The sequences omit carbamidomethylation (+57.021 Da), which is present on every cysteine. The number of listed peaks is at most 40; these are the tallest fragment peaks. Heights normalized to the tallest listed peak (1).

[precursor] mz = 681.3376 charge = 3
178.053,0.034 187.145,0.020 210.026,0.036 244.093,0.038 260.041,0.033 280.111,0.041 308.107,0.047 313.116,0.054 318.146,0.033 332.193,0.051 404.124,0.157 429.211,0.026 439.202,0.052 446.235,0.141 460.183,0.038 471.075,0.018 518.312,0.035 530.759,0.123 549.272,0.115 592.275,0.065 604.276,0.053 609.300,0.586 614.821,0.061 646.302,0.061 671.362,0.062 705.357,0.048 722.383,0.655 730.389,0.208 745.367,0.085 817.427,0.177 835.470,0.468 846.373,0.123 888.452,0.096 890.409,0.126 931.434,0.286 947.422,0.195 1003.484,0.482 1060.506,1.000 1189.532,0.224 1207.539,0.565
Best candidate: ITFRPDSADGM[+15.9949]LLYNGQK
Est. probability: 99%
Next best: none in contention
Mods: oxidation on M11
Calculated monoisotopic mass: 2040.9939 Da
Precursor error: -1.4 ppm
Matched intensity: 76%
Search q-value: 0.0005
Protein match: Basement membrane-specific heparan sulfate proteoglycan core protein (HSPG2, P98160)
Residues: 3690-3707
Measured neutral mass: 2040.991 Da
Order not fixed by the main ion series: I1-R4, P5-D6, G16-K18
Fragment assignments: {"y3": 332.193, "y4": 446.235, "y5": 609.300, "y6": 722.383, "y7": 835.470, "b4": 518.312, "b6": 730.389, "b7": 817.427, "b8": 888.452, "b9": 1003.484, "b10": 1060.506, "b10^2+": 530.759, "b11": 1207.539, "b11^2+": 604.276, "y4-17": 429.211, "y5-17": 592.275, "y6-17": 705.357, "b11-18": 1189.532, "a2": 187.145, "int ADG": 244.093, "int GM[+15.9949]L": 318.146}

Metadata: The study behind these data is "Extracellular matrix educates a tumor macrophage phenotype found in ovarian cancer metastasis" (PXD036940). Sample source (organism): Homo sapiens. Conditions of this sample: clinical group: ovarian cancer metastasis; extract: ECM enrichment, urea solubilization, trypsin digest. enzyme=trypsin. MS instrument: Q Exactive.